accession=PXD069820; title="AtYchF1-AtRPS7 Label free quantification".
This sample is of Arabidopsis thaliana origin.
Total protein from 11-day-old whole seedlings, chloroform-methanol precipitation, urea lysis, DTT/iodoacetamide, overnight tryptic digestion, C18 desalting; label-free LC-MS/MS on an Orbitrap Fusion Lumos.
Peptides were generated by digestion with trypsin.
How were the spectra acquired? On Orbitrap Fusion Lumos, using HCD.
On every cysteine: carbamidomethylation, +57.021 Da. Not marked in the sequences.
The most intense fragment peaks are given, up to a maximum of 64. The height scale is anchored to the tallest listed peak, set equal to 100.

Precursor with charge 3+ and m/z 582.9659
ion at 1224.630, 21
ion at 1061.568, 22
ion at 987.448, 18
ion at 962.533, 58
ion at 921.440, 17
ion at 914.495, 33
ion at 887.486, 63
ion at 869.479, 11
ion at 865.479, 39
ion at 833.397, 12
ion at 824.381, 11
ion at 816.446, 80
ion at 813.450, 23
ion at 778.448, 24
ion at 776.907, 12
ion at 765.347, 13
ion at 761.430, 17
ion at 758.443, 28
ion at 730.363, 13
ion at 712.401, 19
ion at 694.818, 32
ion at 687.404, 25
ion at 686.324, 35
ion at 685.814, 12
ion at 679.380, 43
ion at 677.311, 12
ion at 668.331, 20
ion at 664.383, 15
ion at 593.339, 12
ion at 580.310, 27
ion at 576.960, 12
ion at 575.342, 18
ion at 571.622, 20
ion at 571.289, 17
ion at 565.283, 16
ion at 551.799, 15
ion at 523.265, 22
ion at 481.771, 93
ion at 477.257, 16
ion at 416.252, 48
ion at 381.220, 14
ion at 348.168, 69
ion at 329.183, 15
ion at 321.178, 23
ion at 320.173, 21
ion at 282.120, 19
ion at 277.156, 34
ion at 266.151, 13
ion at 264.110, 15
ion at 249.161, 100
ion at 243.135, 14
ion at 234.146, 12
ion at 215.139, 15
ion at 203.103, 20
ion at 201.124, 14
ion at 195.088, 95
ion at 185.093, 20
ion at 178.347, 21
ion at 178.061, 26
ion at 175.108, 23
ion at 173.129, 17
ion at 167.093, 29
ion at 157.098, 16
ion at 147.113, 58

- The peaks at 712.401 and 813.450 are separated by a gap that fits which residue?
  Measured gap 101.049 versus residue mass 101.048: a match to threonine (T).

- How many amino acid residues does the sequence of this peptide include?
  The peptide is 15 residues long.

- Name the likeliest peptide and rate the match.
  GHSLQYFTTHTDLVK
Certainty: confident

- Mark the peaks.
  147.113 y1
575.342 y5
712.401 y6
813.450 y7
914.495 y8
1061.568 y9
1224.630 y10
776.907 y13 2+
195.088 b2
282.120 b3
523.265 b5
686.324 b6
833.397 b7
694.818 b12 2+
668.331 y11-NH3 2+
264.110 b3-H2O
685.814 b12-H2O 2+
167.093 a2
576.960 precursor-H2O 3+
329.183 int SLQ
Probably mixed in: TTPSVVAFNTK [z=2] - b2 203.103, y5 580.310, y6 679.380, y7 778.448, y8 865.479, y9 962.533